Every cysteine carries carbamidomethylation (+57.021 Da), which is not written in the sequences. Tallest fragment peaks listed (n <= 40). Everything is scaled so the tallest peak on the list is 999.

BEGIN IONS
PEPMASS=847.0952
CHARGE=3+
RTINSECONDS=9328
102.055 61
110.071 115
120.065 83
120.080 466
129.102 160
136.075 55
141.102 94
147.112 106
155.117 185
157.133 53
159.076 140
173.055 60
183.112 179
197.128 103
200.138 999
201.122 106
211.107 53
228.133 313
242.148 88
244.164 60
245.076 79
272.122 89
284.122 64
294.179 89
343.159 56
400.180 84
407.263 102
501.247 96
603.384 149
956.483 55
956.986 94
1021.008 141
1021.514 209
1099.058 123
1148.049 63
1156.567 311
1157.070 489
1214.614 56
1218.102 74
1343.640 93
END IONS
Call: NIDGVEDIQLVESNDGHTPVLFK, 99%
Modifications: none
Calculated mass: 2538.2602 Da
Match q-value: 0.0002
Protein: Bm9249 (Bm9249, A0A0H5SI32)
What each peak is: a2 = 200.138, y21^2+ 13C = 1157.070, imm F = 120.080, b2 = 228.133, y21^2+ = 1156.567, y18^2+ 13C = 1021.514, y1-18 = 129.102, y5 = 603.384, y18^2+ = 1021.008, y20^2+ = 1099.058, imm H = 110.071, y1 = 147.112, int. PV = 197.128, y3 = 407.263, y17^2+ 13C = 956.986, y12 = 1343.640, int. DGV = 272.122, y2 = 294.179, int. IQ = 242.148, b4 = 400.180, int. ED = 245.076, y21-17^2+ = 1148.049, imm E = 102.055, int. DG = 173.055, y11 = 1214.614, b3 = 343.159, y17^2+ = 956.483, b2-17 = 211.107

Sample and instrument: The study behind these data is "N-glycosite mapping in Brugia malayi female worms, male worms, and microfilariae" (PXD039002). Derived from Brugia malayi. Experimental condition: material: whole worms; time: adult male; treatment: PNGase F deglycosylation in 18O water; extract: total tryptic peptides (no enrichment). The protease here was trypsin. The instrument in this experiment was Q Exactive.